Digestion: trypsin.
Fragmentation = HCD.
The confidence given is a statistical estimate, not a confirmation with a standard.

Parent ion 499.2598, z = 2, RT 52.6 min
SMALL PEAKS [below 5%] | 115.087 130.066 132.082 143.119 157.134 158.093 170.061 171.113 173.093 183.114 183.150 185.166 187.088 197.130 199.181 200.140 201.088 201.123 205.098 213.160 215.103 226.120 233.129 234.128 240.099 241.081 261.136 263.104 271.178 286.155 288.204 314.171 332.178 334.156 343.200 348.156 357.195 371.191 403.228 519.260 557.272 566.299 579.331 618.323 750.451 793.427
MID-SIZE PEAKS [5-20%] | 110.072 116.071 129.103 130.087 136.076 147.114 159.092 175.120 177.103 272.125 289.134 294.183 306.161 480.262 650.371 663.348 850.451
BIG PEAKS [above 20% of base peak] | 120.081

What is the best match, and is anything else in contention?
{"FGE(me)AVWFK": "fairly confident"}

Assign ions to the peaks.
120.081,F immonium
129.103,y1-H2O
130.087,y1-NH3
143.119,internal-AV-CO
147.114,y1
159.092,W immonium
171.113,internal-AV
173.093,internal-GE(me)-CO
177.103,a2
187.088,b2-H2O
201.088,internal-GE(me)
205.098,b2
215.103,internal-E(me)A
272.125,internal-GE(me)A
286.155,internal-VW
294.183,y2
306.161,internal-WF-CO
314.171,internal-E(me)AV
334.156,internal-WF
348.156,b3
357.195,internal-AVW
480.262,y3
579.331,y4
650.371,y5
793.427,y6
850.451,y7

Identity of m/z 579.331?
Ion: y4. m/z: 579.331. Corresponds to the last 4 residues (VWFK), charge 1+.

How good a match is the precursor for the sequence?
-1.9 ppm, based on a calculated m/z of 499.2607.

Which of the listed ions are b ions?
b2 and b3.